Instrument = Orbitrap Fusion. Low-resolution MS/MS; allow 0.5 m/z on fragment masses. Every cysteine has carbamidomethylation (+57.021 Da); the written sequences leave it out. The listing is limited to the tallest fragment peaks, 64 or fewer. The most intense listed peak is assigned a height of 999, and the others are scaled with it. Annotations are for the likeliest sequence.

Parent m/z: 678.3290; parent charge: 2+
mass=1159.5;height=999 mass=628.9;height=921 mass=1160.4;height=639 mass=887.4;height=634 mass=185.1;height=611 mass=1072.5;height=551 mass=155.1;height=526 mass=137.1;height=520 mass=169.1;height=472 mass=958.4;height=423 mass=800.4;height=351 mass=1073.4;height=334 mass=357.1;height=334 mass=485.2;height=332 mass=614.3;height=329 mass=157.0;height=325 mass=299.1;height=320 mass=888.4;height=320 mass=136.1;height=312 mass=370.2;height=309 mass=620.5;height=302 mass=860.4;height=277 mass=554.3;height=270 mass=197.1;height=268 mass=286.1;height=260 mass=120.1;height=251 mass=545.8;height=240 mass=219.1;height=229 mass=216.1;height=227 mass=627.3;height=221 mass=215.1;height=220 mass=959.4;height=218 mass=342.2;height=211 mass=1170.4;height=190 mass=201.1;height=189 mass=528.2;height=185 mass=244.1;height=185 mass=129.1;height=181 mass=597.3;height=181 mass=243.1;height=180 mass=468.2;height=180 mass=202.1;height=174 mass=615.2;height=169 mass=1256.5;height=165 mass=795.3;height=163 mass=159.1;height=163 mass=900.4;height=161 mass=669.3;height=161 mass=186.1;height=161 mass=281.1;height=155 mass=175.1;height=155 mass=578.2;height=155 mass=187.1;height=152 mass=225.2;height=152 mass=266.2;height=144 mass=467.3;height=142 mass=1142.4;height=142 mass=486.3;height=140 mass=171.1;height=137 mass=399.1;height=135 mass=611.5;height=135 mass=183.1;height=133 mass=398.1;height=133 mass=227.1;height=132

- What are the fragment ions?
  y1 +K(+8)	155.1
y2 +M	286.1
y3 +A	357.1
y4 +Q	485.2
y5 +E	614.3
y6 +W	800.4
y7 +S	887.4
y8 +A	958.4
y9 +N	1072.5
y10 +S	1159.5
y11 +P	1256.5
y11(2+)	628.9
b2 +VP	197.1
b4 +SN	398.1
y1-18	137.1
y4-18	467.3
y4-17	468.2
y5-17	597.3
b3-18	266.2
a2	169.1
a4	370.2
p-18(2+)	669.3
imm. W	159.1
y4 13C	486.3
y5 13C	615.2
y7 13C	888.4
y8 13C	959.4
y9 13C	1073.4
y10 13C	1160.4

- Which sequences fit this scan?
  VPSNASWEQAMK(+8) (99%)